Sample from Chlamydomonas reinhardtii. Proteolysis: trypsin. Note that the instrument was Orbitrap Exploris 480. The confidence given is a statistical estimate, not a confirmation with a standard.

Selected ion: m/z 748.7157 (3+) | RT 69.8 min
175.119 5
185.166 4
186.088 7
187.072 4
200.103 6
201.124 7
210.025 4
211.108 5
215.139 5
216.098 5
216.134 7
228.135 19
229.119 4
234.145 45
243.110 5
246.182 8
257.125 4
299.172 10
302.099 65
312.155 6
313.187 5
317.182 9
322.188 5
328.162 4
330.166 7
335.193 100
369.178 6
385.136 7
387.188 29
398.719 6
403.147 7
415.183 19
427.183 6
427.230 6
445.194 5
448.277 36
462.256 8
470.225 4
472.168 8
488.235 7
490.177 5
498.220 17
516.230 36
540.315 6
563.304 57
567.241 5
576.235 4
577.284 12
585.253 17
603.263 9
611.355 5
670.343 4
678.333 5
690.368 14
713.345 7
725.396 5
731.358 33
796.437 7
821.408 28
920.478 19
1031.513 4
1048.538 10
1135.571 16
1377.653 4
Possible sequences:
#1 VQAQLANAANQSQVMLDTDVK - almost certain
Modified residues: none
Bond coverage: 15 of 20
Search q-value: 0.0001
From protein: Uncharacterized protein (CHLRE_10g424450v5, A8ICB0)
Location: 162-182
Taxon: Chlamydomonas reinhardtii
Precursor neutral mass: 2243.125 Da
Marked peaks:
| m/z | ion |
|---|---|
| 246.182 | y2 |
| 462.256 | y4 |
| 577.284 | y5 |
| 690.368 | y6 |
| 821.408 | y7 |
| 920.478 | y8 |
| 1048.538 | y9 |
| 1135.571 | y10 |
| 228.135 | b2 |
| 299.172 | b3 |
| 427.230 | b4 |
| 540.315 | b5 |
| 611.355 | b6 |
| 725.396 | b7 |
| 796.437 | b8 |
| 1031.513 | y9-NH3 |
| 211.108 | b2-NH3 |
| 257.125 | int. ANA |
| 312.155 | int. LDT-H2O |
| 313.187 | int. AQL |
| 328.162 | int. QAQ |
| 330.166 | int. LDT |
| 445.194 | int. LDTD |